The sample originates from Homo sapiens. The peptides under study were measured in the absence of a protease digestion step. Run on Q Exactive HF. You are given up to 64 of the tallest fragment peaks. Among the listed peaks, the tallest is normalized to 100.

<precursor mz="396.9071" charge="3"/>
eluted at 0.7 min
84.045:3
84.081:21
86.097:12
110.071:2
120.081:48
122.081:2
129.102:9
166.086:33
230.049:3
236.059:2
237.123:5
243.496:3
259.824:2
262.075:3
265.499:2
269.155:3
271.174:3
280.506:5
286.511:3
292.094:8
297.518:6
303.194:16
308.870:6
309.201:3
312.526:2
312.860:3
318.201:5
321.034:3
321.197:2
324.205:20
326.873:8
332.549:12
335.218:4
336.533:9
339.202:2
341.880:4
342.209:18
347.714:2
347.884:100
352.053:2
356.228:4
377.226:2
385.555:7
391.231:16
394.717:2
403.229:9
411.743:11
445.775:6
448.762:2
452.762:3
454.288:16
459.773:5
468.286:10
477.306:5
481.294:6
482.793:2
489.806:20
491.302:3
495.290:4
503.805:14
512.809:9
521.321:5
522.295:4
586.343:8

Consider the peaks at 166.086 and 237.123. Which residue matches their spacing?
Subtraction gives 71.037, which matches the residue mass of alanine (A) (71.037).

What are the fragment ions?
166.09 y1+ +F; 237.12 y2+ +A; 452.76 y7++; 356.23 b5++; 522.30 y8-NH3++; 347.71 b5-NH3++; 411.74 b6-NH3++; 468.29 b7-NH3++; 503.81 b8-NH3++; 391.23 prec-NH3+++; 84.05 imm. Q-NH3; 84.08 imm. K-NH3; 86.10 imm. L/I; 120.08 imm. F

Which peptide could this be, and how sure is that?
- KRNRRQLAF (confidence 95%)